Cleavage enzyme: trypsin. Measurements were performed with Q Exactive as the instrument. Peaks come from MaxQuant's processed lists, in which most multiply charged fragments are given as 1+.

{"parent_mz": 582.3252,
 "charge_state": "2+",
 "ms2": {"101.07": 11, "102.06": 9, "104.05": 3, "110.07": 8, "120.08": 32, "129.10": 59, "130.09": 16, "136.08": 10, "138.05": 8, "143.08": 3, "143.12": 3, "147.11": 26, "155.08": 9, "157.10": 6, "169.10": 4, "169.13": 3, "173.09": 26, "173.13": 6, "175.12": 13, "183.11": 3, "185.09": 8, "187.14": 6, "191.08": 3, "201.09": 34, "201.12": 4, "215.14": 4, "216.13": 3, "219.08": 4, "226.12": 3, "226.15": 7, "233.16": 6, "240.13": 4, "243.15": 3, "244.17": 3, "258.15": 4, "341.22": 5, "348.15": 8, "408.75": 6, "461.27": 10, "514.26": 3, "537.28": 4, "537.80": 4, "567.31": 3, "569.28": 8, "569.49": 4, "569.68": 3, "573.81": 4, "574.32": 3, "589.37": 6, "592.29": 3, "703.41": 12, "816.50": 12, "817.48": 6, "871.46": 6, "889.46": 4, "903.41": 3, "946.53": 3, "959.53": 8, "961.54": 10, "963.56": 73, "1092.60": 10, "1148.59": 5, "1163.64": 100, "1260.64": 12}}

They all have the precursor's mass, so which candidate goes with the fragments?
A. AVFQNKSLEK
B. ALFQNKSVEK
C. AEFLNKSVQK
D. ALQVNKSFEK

Option C: AEFLNKSVQK.

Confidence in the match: 0.99
Matched peaks:
imm(Q): 101.07
imm(E): 102.06
imm(F): 120.08
y1-H2O: 129.10
y1-NH3: 130.09
y1: 147.11
a2: 173.09
b2: 201.09
int(KS): 216.13
int(NK): 243.15
y2-NH3: 258.15
b3: 348.15
y7++: 408.75
y4: 461.27
y9-H2O++: 537.80
precursor-NH3++: 573.81
y5: 589.37
y6: 703.41
y7: 816.50
b8-H2O: 871.46
b8: 889.46
y8-NH3: 946.53
y8: 963.56
y9: 1092.60
precursor: 1163.64